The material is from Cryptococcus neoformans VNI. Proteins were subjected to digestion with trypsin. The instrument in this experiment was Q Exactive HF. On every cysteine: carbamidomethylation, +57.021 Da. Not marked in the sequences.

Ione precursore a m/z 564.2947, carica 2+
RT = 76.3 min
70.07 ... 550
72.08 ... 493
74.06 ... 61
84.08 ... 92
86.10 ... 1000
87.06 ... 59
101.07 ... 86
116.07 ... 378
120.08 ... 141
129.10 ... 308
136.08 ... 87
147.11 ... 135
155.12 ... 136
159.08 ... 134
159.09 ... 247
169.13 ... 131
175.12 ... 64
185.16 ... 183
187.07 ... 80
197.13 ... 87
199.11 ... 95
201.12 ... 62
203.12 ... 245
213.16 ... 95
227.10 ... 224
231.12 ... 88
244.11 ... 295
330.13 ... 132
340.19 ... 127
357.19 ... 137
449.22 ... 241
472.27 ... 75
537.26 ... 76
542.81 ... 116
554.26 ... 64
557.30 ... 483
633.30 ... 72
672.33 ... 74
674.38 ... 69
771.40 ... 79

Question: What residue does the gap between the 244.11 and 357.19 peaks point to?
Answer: The gap equals 113.08 and corresponds to leucine or isoleucine (L/I), which has a residue mass of 113.08.

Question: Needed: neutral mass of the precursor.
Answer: The m/z less the proton mass (1.00728), all multiplied by 2, is 1126.575 Da.

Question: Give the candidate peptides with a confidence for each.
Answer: WGIVDPGVER
P(correct): 0.99

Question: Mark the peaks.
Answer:
175.12,y1
557.30,y5
672.33,y6
771.40,y7
244.11,b2
357.19,b3
185.16,int. IV-CO
213.16,int. IV
70.07,P immonium
72.08,V immonium
86.10,L/I immonium
159.09,W immonium

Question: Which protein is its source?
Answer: 5-formyltetrahydrofolate cyclo-ligase (CNAG_00589, J9VJD7), residues 142 to 151.

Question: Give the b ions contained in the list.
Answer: b2 and b3.